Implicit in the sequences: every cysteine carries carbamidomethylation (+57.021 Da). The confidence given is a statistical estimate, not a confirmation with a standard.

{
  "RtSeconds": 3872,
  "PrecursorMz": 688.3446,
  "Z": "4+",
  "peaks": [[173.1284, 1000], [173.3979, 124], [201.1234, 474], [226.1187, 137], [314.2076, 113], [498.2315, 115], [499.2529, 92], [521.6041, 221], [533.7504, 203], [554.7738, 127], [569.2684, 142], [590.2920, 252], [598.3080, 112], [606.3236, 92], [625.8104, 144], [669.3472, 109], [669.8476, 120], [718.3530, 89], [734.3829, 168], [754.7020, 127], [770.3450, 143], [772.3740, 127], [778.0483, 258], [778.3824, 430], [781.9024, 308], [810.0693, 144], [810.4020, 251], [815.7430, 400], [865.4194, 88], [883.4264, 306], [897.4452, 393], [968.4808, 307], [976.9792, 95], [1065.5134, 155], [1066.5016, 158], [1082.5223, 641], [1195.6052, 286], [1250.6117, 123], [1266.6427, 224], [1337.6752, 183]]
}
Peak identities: -
Putative IDs: unknown
Neutral mass: 2749.349 Da

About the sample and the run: The biological source of the sample is Ferrimicrobium acidiphilum DSM 19497. Proteolytic enzyme: trypsin. MS/MS on Orbitrap Fusion, fragmentation by HCD.